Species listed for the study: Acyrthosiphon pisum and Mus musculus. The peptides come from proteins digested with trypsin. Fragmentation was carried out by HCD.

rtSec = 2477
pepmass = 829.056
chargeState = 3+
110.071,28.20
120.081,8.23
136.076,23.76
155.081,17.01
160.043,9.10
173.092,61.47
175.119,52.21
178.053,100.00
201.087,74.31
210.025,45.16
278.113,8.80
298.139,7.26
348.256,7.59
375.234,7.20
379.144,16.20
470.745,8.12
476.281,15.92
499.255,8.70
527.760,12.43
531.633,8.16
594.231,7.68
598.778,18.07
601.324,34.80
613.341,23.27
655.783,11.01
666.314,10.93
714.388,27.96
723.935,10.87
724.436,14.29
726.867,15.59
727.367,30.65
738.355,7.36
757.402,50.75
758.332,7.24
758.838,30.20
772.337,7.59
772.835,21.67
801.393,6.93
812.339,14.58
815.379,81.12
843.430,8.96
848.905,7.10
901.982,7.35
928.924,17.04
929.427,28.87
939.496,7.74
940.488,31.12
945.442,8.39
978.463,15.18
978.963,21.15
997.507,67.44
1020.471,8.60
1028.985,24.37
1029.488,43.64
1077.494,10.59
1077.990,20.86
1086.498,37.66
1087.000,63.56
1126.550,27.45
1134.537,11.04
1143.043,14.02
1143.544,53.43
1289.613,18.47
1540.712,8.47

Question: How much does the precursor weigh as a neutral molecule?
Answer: Neutral mass: 2484.146 Da; formula: (m/z − 1.00728) × 3.

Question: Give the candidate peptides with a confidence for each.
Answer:
1. AELDTVC[+57.0215]RHNYEGPETHTSLR, 99%

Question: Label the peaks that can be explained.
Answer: 175.119 = y1 +R, 375.234 = y3 +SL, 476.281 = y4 +T, 613.341 = y5 +H, 714.388 = y6 +T, 843.430 = y7 +E, 940.488 = y8 +P, 470.745 = y8 2+, 997.507 = y9 +G, 499.255 = y9 2+, 1126.550 = y10 +E, 1289.613 = y11 +Y, 1540.712 = y13 +HN, 848.905 = y14 2+ +R, 928.924 = y15 2+ +C[+57.0215], 978.463 = y16 2+ +V, 1028.985 = y17 2+ +T, 1086.498 = y18 2+ +D, 1143.043 = y19 2+ +L, 201.087 = b2 +AE, 945.442 = b8, 598.778 = b10 2+ +HN, 1020.471 = y17-NH3 2+, 1077.494 = y18-H2O 2+, 1077.990 = y18-NH3 2+, 1134.537 = y19-NH3 2+, 173.092 = a2, 155.081 = int. GP, 278.113 = int. NY, 110.071 = Imm-H, 136.076 = Imm-Y, 929.427 = y15 2+ 13C, 978.963 = y16 2+ 13C, 1029.488 = y17 2+ 13C, 1087.000 = y18 2+ 13C

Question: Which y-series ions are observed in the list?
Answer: y1, y3, y4, y5, y6, y7, y8, y9, y10, y11, y13, y14, y15, y16, y17, y18 and y19.

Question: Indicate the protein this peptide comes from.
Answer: H-2 class II histocompatibility antigen, A beta chain (H2-Ab1, P14483, Mus musculus), residues 100 to 120; number of other genes with the same peptide: 3.

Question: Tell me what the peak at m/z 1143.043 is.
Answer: m/z 1143.043 is identified as y19 2+, representing the last 19 residues (LDTVCRHNYEGPETHTSLR), charge 2+.

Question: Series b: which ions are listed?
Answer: b2, b8 and b10.